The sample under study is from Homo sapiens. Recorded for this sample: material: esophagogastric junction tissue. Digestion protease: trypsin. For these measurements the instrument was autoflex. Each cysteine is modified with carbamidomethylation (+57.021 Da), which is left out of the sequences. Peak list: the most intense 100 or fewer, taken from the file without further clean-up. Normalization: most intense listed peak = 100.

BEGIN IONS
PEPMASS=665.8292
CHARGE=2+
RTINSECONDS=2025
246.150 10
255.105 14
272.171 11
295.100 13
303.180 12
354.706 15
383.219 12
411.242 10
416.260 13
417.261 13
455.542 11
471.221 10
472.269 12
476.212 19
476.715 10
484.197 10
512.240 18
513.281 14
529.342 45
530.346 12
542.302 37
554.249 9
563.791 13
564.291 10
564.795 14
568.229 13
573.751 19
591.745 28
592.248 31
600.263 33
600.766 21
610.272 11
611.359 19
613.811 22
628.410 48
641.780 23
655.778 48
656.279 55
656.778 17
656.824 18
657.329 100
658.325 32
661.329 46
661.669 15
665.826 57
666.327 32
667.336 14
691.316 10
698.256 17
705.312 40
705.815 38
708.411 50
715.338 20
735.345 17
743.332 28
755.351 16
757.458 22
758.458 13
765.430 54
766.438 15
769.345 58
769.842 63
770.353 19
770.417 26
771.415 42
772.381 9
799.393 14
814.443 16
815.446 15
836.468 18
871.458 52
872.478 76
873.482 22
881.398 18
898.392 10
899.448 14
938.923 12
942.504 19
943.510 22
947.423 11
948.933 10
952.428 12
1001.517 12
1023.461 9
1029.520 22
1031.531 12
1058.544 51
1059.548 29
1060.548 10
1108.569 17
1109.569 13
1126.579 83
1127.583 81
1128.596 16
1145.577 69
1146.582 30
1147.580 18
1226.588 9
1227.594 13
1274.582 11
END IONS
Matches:
- NASGEDEVLLGAR	high
Elemental formula: C54H91N17O22
Calculated mass: 1329.6525 Da
Mass error: -6.5 ppm
Share of listed intensity explained: 25%
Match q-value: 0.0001
Observed mass: 1329.644 Da
Fragment annotation:
246.150: y2
303.180: y3
416.260: y4
529.342: y5
628.410: y6
757.458: y7
872.478: y8
1001.517: y9
1058.544: y10
1145.577: y11
255.105: b3-H2O
656.824: precursor-H2O^2
665.826: precursor^2
530.346: y5 13C
666.327: precursor^2 13C
758.458: y7 13C
873.482: y8 13C
1059.548: y10 13C
1060.548: y10 13C2
1146.582: y11 13C
1147.580: y11 13C2